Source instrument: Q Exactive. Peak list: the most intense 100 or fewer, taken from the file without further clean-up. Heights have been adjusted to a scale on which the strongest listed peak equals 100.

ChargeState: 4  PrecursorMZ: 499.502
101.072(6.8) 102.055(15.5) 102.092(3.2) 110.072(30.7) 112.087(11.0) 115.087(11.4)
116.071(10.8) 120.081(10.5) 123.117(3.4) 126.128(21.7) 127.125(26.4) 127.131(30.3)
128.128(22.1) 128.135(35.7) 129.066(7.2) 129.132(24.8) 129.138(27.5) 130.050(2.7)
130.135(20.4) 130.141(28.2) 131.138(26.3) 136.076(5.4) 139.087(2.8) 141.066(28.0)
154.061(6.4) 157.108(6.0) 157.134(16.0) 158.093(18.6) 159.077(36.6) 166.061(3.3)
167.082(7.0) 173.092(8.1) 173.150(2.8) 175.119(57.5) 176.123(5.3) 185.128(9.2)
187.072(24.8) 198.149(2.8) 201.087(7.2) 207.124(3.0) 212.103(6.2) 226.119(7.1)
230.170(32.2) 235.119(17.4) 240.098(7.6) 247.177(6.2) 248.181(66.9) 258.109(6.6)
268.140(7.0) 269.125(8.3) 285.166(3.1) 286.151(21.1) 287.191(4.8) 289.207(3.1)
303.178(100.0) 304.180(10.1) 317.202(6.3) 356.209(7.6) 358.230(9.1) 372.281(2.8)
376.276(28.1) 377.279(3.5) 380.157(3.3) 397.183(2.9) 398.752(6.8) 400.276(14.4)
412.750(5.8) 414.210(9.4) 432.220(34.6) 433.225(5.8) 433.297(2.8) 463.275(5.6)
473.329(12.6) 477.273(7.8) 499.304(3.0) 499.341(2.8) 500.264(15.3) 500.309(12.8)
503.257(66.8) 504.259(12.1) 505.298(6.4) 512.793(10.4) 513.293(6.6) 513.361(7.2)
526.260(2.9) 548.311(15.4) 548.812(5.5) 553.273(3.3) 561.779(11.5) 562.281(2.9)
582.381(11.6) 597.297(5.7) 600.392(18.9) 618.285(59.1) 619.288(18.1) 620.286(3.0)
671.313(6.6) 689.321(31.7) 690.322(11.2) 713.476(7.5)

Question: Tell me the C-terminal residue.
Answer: R = arginine.

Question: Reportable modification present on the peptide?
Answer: Yes. The peptide carries the following: a TMT 6/10/11-plex tag on the N-terminus and phosphorylation on S5.

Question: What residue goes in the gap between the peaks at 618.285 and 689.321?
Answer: Spacing 71.036 -> alanine (A), residue mass 71.037.

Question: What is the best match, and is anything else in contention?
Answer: {"(tmt)-GQRAS(ph)LEAAIADAEQR": "99%"}

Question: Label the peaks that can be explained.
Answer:
101.072,imm. Q
102.055,imm. E
112.087,imm. R-NH3
126.128,tag reporter
127.125,tag reporter
127.131,tag reporter
128.128,tag reporter
128.135,tag reporter
129.132,tag reporter
129.138,tag reporter
130.135,tag reporter
130.141,tag reporter
131.138,tag reporter
157.108,y1-H2O
157.134,internal AI-CO
158.093,y1-NH3
159.077,internal AD-CO
173.092,internal EA-CO
175.119,y1
176.123,y1 isotope
185.128,internal AI
187.072,internal AD
201.087,internal EA
230.170,intact tag
240.098,internal EQ-H2O
258.109,internal EQ
285.166,y2-H2O
286.151,y2-NH3
287.191,b1
303.178,y2
304.180,y2 isotope
356.209,b5-H3PO4++
412.750,b6-H3PO4++
414.210,y3-H2O
432.220,y3
433.225,y3 isotope
477.273,b7-H3PO4++
503.257,y4
504.259,y4 isotope
512.793,b8-H3PO4++
513.293,b8-H3PO4++ isotope
526.260,b7++
548.311,b9-H3PO4++
548.812,b9-H3PO4++ isotope
561.779,b8++
562.281,b8++ isotope
597.297,b9++
618.285,y5
619.288,y5 isotope
620.286,y5 2nd isotope
671.313,y6-H2O
689.321,y6
690.322,y6 isotope

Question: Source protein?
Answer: Keratin, type II cytoskeletal 8 (KRT8, P05787), residues 326 to 341.

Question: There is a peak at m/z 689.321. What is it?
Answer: The ion y6 gives the peak at m/z 689.321; it corresponds to the last 6 residues (ADAEQR), charge 1+.

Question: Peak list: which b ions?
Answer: b1, b7, b8 and b9.

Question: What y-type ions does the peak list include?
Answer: y1, y2, y3, y4, y5 and y6.